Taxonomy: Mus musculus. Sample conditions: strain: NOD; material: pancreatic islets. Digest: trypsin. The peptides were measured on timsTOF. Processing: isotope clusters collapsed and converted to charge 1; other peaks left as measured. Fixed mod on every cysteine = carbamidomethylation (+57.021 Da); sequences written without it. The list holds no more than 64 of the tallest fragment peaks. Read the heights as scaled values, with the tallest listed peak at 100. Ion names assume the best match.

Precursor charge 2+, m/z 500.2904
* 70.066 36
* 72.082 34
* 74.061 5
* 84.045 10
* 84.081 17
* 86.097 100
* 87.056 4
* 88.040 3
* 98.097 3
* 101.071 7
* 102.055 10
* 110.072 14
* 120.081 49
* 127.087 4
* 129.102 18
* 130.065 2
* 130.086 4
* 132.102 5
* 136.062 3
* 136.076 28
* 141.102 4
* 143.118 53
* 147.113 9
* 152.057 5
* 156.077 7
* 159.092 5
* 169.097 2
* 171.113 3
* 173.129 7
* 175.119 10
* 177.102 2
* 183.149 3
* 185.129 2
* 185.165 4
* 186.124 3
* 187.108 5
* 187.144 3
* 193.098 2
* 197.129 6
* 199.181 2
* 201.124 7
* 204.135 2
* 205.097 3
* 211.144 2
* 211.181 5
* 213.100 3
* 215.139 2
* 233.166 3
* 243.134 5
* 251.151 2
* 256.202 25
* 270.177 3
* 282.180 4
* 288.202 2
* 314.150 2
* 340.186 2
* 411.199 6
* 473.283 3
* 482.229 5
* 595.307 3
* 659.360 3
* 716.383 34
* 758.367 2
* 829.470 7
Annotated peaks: 86.097 -> Imm-L/I | 143.118 -> a1+ | 716.383 -> y6+ | 72.082 -> Imm-V | 256.202 -> a2+ | 84.081 -> Imm-K-NH3 | 84.045 -> Imm-Q-NH3 | 175.119 -> y1+ | 829.470 -> y7+ | 101.071 -> Imm-Q | 159.092 -> Imm-W | 659.360 -> y5+ | 171.113 -> b1+
What it could be:
- [+42.0106]-KIGAQVWR (tentative, 50%)
- K[+42.0106]IGAQVWR (tentative, 40%)
Same sequence; the site is what is uncertain.
Neutral mass: 998.566 Da